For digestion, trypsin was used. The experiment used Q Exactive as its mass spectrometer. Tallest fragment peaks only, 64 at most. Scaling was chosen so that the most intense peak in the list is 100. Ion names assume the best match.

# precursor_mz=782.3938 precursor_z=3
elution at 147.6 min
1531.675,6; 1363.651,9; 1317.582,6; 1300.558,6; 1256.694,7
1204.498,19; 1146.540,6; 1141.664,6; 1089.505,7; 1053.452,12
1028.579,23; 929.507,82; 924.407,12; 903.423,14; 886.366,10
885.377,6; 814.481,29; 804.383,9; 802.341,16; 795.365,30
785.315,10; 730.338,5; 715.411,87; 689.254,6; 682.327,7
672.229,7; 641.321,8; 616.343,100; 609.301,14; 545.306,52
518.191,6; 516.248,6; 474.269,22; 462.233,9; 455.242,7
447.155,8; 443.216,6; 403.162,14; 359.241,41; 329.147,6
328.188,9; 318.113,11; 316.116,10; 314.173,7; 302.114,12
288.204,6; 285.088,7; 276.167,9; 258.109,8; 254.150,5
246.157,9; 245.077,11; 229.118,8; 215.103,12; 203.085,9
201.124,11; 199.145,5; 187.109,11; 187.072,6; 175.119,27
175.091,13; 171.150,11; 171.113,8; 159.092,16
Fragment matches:
| m/z | ion |
|---|---|
| 175.119 | y1 +R |
| 288.204 | y2 +I |
| 359.241 | y3 +A |
| 474.269 | y4 +D |
| 545.306 | y5 +A |
| 616.343 | y6 +A |
| 715.411 | y7 +V |
| 814.481 | y8 +V |
| 929.507 | y9 +D |
| 1028.579 | y10 +V |
| 1141.664 | y11 +L |
| 1256.694 | y12 +D |
| 203.085 | b2 +AM |
| 318.113 | b3 +N[+0.9840] |
| 447.155 | b4 +E |
| 518.191 | b5 +A |
| 689.254 | b7 +GN |
| 802.341 | b8 +I |
| 1204.498 | b11 +TWD |
| 1317.582 | b12 +L |
| 1531.675 | b14 +VD |
| 672.229 | b7-17 |
| 785.315 | b8-17 |
| 885.377 | b9-18 |
| 886.366 | b9-17 |
| 1300.558 | b12-17 |
| 175.091 | a2 |
| 171.113 | internal VA |
| 171.150 | internal VV-28 |
| 187.072 | internal AD |
| 187.109 | internal VD-28 |
| 199.145 | internal VV |
| 201.124 | internal DL-28 |
| 215.103 | internal VD |
| 229.118 | internal DL |
| 245.077 | internal N[+0.9840]E |
| 258.109 | internal EAG |
| 302.114 | internal WD |
| 314.173 | internal VDV |
| 316.116 | internal N[+0.9840]EA |
| 328.188 | internal DLV |
| 329.147 | internal AADA |
| 403.162 | internal TWD |
| 443.216 | internal DLVD |
| 516.248 | internal ITWD |
| 159.092 | imm W |
Candidate peptides:
- AMN[+0.9840]EAGNITWDLVDVVAADAIR: confident, 98%
Mods: deamidation on N3
Elemental formula: C101H161N27O35S
Calculated monoisotopic mass: 2344.1369 Da
Precursor error: +9.7 ppm
Backbone bonds with an ion: 18 of 21
Order not fixed by the main ion series: A1-M2, G6-N7, T9-W10